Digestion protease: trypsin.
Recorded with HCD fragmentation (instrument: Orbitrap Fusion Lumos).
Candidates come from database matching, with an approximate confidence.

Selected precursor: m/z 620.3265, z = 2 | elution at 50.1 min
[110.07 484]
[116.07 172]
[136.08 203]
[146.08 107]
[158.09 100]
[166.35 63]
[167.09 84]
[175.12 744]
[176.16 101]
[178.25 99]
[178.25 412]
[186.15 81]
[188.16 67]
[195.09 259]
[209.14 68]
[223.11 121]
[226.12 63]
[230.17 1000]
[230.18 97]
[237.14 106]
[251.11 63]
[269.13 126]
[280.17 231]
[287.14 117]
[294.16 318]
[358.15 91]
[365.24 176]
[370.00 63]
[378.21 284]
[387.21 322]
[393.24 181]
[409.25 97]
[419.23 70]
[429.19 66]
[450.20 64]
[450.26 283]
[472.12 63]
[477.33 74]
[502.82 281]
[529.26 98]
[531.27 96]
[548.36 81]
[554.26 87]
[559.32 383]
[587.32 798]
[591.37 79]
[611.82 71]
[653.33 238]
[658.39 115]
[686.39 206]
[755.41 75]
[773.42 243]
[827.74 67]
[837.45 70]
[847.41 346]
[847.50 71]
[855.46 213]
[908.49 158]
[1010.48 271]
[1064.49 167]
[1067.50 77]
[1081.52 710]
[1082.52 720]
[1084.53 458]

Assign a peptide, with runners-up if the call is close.
* [TMT6plex]-YGHVSYER, high

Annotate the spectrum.
- Imm-H, 110.07
- Imm-Y, 136.08
- y1-NH3, 158.09
- int. GH-CO, 167.09
- y1, 175.12
- int. GH, 195.09
- int. HV-CO, 209.14
- int. SY-CO, 223.11
- tag ion, 230.17
- int. HV, 237.14
- int. SY, 251.11
- y2-NH3, 287.14
- a1, 365.24
- b5-H2O^2+, 378.21
- b5^2+, 387.21
- b1, 393.24
- y3-NH3, 450.20
- b2, 450.26
- y4, 554.26
- a3, 559.32
- b3, 587.32
- p-NH3^2+, 611.82
- y5, 653.33
- a4, 658.39
- b4, 686.39
- b5-H2O, 755.41
- b5, 773.42
- y7, 847.41

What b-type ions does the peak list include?
b1, b2, b3, b4 and b5.

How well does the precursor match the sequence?
Error +11.1 ppm vs. calculated m/z 620.3196.